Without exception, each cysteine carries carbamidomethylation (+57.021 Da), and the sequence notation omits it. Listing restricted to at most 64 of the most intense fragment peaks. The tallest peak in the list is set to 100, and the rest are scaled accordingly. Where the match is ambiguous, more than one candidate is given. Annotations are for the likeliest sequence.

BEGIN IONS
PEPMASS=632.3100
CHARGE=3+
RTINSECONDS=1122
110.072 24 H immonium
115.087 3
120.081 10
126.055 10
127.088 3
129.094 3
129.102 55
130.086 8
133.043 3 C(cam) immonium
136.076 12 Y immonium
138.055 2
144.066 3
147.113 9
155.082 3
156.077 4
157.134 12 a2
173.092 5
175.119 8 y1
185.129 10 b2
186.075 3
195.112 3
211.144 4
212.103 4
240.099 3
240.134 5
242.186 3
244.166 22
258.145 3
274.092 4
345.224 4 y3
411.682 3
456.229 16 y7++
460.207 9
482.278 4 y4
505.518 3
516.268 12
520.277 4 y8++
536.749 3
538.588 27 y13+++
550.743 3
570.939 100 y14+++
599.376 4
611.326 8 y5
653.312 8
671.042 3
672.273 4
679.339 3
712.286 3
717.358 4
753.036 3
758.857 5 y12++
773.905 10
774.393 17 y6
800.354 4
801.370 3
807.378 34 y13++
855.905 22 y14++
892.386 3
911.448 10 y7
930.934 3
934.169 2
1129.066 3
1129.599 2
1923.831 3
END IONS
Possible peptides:
1. IAPPCTSEKHYEHLGR (prob. 99%)
From protein: Tumor necrosis factor receptor superfamily member 11A (TNFRSF11A, Q9Y6Q6) | Taxon: Homo sapiens | Observed mass: 1893.908 Da | Residues whose order the peaks leave open: I1-A2, C5-E8, L14-G15

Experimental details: Species of origin: Homo sapiens. The sample: material: urine; clinical group: healthy; extract: protein fraction (ultrafiltration retentate, digested); fraction: fraction 7-9; method: LC-MS/MS, Q Exactive. Ions fragmented via HCD.